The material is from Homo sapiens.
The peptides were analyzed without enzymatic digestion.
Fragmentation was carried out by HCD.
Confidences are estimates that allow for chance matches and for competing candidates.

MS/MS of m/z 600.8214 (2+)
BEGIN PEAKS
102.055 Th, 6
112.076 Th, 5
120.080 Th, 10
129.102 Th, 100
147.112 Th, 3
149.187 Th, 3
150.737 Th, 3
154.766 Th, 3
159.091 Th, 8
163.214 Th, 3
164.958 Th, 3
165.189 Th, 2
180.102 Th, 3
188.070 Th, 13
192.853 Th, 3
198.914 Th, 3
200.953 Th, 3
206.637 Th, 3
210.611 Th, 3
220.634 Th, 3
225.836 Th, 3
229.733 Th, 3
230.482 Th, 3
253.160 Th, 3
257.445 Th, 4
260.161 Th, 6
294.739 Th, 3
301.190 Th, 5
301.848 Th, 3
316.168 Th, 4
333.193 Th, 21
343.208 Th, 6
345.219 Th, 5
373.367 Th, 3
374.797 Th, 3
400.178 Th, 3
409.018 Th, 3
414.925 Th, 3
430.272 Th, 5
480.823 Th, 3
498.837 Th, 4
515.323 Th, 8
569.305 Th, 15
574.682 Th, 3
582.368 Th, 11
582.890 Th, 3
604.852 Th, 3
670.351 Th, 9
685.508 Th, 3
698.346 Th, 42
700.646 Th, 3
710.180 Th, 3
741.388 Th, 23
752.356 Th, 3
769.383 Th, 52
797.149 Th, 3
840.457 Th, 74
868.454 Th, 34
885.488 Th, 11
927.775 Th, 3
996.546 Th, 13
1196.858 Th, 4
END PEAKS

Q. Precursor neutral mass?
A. M = (m/z − 1.00728) × 2 = 1199.628 Da.

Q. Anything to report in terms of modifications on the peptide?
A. Nope.

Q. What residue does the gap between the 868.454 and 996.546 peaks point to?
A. The residue mass of lysine (K) is 128.095, which matches the gap of 128.092.

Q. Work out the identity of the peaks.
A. 102.055 is imm. E, 159.091 is imm. W, 316.168 is y2-NH3, 333.193 is y2, 343.208 is b3, 569.305 is b5, 670.351 is a6, 698.346 is b6, 741.388 is a7, 752.356 is b7-NH3, 769.383 is b7, 840.457 is a8, 868.454 is b8, 996.546 is b9

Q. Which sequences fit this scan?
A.
1. RVSPEEAVKW - 99%

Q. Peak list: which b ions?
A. b3, b5, b6, b7, b8 and b9.

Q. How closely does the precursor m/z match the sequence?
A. Calculated m/z 600.8222 implies an error of -1.4 ppm.

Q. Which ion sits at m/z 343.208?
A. The ion at m/z 343.208 is b3, corresponding to the first 3 residues (RVS), charge 1+.

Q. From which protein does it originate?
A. Regulator of G-protein signaling 18 (RGS18, Q9NS28), residues 74 to 83.